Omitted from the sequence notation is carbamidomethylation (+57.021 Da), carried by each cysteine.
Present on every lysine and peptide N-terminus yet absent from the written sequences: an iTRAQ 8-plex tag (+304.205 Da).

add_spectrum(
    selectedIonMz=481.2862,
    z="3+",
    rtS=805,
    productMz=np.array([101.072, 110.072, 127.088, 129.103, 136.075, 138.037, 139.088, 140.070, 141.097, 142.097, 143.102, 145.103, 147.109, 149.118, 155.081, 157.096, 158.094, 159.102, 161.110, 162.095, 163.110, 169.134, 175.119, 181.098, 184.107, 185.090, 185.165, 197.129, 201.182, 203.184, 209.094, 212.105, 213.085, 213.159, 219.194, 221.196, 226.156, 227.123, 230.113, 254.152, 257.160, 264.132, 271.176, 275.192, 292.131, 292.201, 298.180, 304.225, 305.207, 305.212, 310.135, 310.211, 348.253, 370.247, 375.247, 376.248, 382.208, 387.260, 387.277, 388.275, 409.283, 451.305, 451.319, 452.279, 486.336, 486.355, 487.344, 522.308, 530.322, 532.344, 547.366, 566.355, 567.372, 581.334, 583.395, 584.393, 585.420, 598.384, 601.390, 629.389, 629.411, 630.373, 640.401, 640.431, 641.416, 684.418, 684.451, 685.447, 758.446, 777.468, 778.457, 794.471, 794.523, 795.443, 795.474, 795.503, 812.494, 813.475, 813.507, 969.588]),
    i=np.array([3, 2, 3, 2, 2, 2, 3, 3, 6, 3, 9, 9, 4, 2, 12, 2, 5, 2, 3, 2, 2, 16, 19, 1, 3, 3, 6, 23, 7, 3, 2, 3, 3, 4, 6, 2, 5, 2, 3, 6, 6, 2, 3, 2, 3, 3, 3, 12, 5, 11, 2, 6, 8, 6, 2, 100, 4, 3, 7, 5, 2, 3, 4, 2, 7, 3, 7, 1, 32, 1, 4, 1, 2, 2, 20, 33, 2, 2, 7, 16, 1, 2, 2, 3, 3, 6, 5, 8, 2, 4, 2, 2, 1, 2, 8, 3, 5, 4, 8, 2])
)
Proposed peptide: APGVQ[Deamidated]TPVIVR [70%]; APGVQTPVIVR via the M+1 peak [30%]
The 1 Da shift has two readings: isotope or deamidation.
Peak assignments (best match):
* 376.248 = b1
* 530.322 = b3
* 197.129 = internal-PV
* 583.395 = y5
* 175.119 = y1
* 169.134 = internal-PV-CO
* 629.389 = b4
* 155.081 = internal-PG
* 305.212 = tag ion
* 795.474 = y7-H2O
* 348.253 = a1
* 486.336 = y4
* 387.277 = y3
* 257.160 = y2-NH3
* 310.211 = internal-PVI
* 370.247 = y3-NH3
* 185.165 = internal-VI-CO
* 254.152 = internal-PGV
* 158.094 = y1-NH3
* 684.451 = y6
* 813.475 = y7
* 213.159 = internal-VI
* 127.088 = internal-PG-CO
* 292.201 = y5^2
* 758.446 = b5
* 409.283 = internal-PVIV
* 157.096 = internal-GV
* 129.103 = internal-GV-CO
* 969.588 = y9
* 566.355 = y5-NH3

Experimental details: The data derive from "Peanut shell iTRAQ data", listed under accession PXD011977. The specimen is from Arachis hypogaea. Sample conditions: run type: fraction series; material: shell; extract: high-pH reversed-phase peptide fraction; itraq channels: mixed treatment conditions. The protease used was trypsin. Measurements were performed with TripleTOF 5600 as the instrument.